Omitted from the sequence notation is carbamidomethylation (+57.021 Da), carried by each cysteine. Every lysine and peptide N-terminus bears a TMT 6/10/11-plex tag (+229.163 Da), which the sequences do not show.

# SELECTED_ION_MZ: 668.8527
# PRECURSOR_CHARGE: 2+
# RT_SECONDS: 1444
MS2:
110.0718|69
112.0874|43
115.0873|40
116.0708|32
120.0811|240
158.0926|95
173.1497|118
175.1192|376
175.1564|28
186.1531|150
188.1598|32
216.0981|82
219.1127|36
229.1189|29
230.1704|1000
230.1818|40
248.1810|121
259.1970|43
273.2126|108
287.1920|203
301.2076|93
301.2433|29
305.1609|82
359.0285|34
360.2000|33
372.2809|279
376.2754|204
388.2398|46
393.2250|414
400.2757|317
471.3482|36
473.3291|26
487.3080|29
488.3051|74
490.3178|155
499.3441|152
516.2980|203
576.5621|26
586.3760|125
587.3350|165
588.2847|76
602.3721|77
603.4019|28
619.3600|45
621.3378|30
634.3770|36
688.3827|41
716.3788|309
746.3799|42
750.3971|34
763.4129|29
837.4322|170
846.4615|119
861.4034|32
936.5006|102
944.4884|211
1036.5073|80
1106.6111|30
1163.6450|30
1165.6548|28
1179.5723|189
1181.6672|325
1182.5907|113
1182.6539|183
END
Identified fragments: [(175.1192, "y1"), (393.2250, "y3"), (621.3378, "y5"), (1036.5073, "y9"), (301.2076, "b1"), (388.2398, "b2"), (516.2980, "b3"), (587.3350, "b4"), (716.3788, "b5"), (944.4884, "b7"), (158.0926, "y1-NH3"), (305.1609, "y2-NH3"), (273.2126, "a1"), (488.3051, "a3"), (688.3827, "a5"), (112.0874, "R-NH3 immonium"), (120.0811, "F immonium"), (230.1704, "whole tag")]
Peptide candidates:
* ASQAEIDAFR | 99%
Mods: only the fixed ones; Elemental formula: C55[13C]4H94N15[15N]O19; Calculated monoisotopic mass: 1335.6986 Da; Matched intensity: 46%; Bonds covered: 7 of 9; Source protein: Phosphoglycerate kinase (pgk1, Q7ZV29); Organism: Danio rerio
Looks chimeric with: GIVSMEGGK, charge 2, m/z 668.38; its peaks: y1 376.2754, b2 400.2757, y3 490.3178, b3 499.3441, b4 586.3760, y4 619.3600, y6 837.4322, b6 846.4615, y7 936.5006

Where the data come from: The specimen is from Danio rerio. Sample details: material: testis; time: 21 days exposure. The digesting enzyme was trypsin. These spectra were measured on Q Exactive.